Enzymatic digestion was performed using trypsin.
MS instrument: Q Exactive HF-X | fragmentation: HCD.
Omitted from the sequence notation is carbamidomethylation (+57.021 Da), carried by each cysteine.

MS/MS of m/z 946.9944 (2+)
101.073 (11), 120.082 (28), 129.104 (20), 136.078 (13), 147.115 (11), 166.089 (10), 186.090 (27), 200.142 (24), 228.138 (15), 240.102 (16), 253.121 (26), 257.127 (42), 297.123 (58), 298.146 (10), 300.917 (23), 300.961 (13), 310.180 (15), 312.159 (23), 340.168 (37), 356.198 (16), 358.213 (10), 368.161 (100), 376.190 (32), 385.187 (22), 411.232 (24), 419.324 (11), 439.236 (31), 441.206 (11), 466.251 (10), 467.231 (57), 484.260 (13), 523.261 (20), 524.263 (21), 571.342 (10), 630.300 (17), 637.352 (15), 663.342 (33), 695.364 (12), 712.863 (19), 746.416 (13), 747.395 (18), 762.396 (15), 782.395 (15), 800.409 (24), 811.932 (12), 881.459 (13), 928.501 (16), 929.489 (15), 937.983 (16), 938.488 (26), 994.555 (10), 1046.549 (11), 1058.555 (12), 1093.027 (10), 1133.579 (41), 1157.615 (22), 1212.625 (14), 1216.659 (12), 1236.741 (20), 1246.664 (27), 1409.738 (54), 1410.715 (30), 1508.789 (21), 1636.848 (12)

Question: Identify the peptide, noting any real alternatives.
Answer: QGAGAVYLSVFHPDVVSF [very high]

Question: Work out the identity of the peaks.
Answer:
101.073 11 a(1)
120.082 28 immonium F
129.104 20 ?
136.078 13 immonium Y
147.115 11 ?
166.089 10 y(1)
186.090 27 b(2)
200.142 24 ?
228.138 15 internal GAV
240.102 16 b(3)-NH3
253.121 26 y(2)
257.127 42 b(3)
297.123 58 b(4)-NH3
298.146 10 ?
300.917 23 ?
300.961 13 ?
310.180 15 ?
312.159 23 internal PDV
340.168 37 ?
356.198 16 ?
358.213 10 ?
368.161 100 b(5)-NH3
376.190 32 ?
385.187 22 b(5)
411.232 24 internal PDVV
419.324 11 ?
439.236 31 ?
441.206 11 ?
466.251 10 b(6)-H2O
467.231 57 b(6)-NH3
484.260 13 b(6)
523.261 20 ?
524.263 21 ?
571.342 10 ?
630.300 17 b(7)-NH3
637.352 15 ?
663.342 33 y(6)
695.364 12 ?
712.863 19 b(14)-H2O 2+
746.416 13 ?
747.395 18 ?
762.396 15 b(15)-H2O 2+
782.395 15 y(7)-H2O
800.409 24 y(7)
811.932 12 b(16)-H2O 2+
881.459 13 ?
928.501 16 b(10)-H2O
929.489 15 b(10)-NH3
937.983 16 prec-H2O 2+
938.488 26 prec-NH3 2+
994.555 10 ?
1046.549 11 y(9)
1058.555 12 ?
1093.027 10 ?
1133.579 41 y(10)
1157.615 22 ?
1212.625 14 b(12)-H2O
1216.659 12 ?
1236.741 20 ?
1246.664 27 y(11)
1409.738 54 y(12)
1410.715 30 ?
1508.789 21 y(13)
1636.848 12 y(15)

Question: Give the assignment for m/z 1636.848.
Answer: m/z 1636.848, ion y(15), the last 15 residues (GAVYLSVFHPDVVSF), charge 1+.

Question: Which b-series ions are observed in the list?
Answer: b2, b3, b5 and b6.